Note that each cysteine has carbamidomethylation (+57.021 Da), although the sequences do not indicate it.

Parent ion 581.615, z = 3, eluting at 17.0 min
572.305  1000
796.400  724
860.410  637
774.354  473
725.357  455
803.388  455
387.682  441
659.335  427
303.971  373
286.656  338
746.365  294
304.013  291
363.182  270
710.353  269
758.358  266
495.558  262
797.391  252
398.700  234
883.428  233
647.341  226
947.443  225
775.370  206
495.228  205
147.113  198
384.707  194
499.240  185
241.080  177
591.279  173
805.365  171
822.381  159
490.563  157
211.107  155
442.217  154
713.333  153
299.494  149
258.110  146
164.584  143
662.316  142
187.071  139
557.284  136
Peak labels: 147.113 -> y1, 572.305 -> y6, 286.656 -> y6^2+, 659.335 -> y7, 746.365 -> y8, 803.388 -> y9, 860.410 -> y10, 947.443 -> y11, 758.358 -> y16^2+, 822.381 -> y17^2+, 725.357 -> b6, 363.182 -> b6^2+, 796.400 -> b7, 398.700 -> b7^2+, 883.428 -> b8, 442.217 -> b8^2+, 499.240 -> b10^2+, 211.107 -> b2-NH3, 187.071 -> int(DA)
Proposed sequence: VQRPEDASGGSSPSGPSK, probability 99%
Formula: C70H115N23O29; Calculated monoisotopic mass: 1741.8231 Da; Intensity explained: 58%; Cleavages seen: 10 of 17; Taxon: Bos taurus; Neutral mass: 1741.823 Da; Order not shown by the fragments: R3-D6, P13-S17

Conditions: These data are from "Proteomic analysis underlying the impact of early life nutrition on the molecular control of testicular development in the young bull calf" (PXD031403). The material is from Bos taurus. Conditions of this sample: material: testes parenchyma. Digest: trypsin. Spectra from Q Exactive, fragmentation method HCD.